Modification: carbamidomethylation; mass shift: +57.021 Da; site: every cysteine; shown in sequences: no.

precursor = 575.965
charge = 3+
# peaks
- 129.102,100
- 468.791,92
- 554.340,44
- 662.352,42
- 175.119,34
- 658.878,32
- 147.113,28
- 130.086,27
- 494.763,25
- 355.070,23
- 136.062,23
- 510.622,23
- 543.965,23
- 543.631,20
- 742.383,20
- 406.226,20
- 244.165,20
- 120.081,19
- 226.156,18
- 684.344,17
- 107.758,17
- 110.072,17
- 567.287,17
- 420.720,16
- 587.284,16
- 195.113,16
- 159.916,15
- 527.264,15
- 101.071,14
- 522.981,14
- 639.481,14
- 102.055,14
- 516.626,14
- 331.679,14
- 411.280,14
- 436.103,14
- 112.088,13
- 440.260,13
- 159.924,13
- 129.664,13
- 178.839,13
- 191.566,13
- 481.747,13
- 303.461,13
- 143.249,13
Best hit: not identified
Observed mass: 1724.873 Da

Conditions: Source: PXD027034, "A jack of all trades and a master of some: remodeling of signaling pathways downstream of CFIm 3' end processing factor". This sample is of Homo sapiens origin. Instrument: Q Exactive HF.